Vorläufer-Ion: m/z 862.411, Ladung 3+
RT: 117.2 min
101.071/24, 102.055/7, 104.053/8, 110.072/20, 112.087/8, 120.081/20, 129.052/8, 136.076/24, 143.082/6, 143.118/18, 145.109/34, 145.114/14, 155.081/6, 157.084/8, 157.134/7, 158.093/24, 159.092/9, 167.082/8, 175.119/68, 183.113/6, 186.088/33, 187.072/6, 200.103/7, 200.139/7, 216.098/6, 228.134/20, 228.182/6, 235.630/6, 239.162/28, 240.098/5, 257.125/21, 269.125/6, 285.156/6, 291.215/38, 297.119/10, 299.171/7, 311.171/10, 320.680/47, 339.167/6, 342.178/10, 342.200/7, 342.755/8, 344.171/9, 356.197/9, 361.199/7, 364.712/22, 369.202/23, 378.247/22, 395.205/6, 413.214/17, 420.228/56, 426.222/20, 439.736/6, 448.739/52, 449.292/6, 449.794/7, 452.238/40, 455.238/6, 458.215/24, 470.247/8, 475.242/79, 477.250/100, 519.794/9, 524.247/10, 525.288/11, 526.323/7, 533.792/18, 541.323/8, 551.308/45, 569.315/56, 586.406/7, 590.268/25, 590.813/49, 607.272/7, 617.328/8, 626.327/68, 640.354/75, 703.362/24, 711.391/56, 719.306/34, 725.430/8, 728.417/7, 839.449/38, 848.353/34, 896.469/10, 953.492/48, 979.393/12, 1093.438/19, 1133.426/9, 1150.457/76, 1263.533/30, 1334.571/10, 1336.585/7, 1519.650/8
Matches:
1) (itraq4)-SHTVAAQGGINAALGNMEEDNWR 99%
Molecular formula: C105[13C]3H169N34[15N]O37S; Calculated mass: 2584.2210 Da; Cleavages seen: 21 of 22; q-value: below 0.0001; Protein match: Succinate dehydrogenase [ubiquinone] flavoprotein subunit, mitochondrial (Sdha, Q8K2B3); Organism: Mus musculus; Neutral mass: 2584.211 Da
Assignments:
b9++ 477.250
y3 475.242
y9 1150.457
b5 640.354
y1 175.119
b12++ 626.327
b4 569.315
b6 711.391
b7++ 420.228
b8++ 448.739
b11++ 590.813
b9 953.492
b5++ 320.680
b4-H2O 551.308
b3-H2O 452.238
b7 839.449
y5 719.306
tag ion 145.109
y6 848.353
QG internal 186.088
y10 1263.533
y4 590.268
y1-NH3 158.093
y3-NH3 458.215
Q immonium 101.071
b2 369.202
AQG internal 257.125
IN internal 228.134
H immonium 110.072
y8 1093.438
b10++ 533.792
y7 979.393
y11 1334.571
GGIN internal 342.178
b8 896.469
b6++ 356.197
y9-NH3 1133.426
W immonium 159.092
y2-NH3 344.171
b3 470.247
y13 1519.650
b12-H2O++ 617.328
a4 541.323
R-NH3 immonium 112.087
M immonium 104.053
E immonium 102.055
INA internal 299.171
AQ internal 200.103
IN-CO internal 200.139
y2 361.199
b8-H2O++ 439.736
b3++ 235.630
GIN internal 285.156
AA internal 143.082

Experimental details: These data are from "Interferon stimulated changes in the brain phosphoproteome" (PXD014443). The sample was taken from Mus musculus. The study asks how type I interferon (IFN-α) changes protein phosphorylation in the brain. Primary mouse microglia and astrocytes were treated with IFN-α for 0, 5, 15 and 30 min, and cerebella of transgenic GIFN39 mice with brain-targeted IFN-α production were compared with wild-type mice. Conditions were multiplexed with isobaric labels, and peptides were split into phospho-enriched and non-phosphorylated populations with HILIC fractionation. Sample details: material: primary astrocytes; extract: singly phosphorylated peptides; fraction: 2. The peptides come from proteins digested with trypsin. The instrument used was Q Exactive.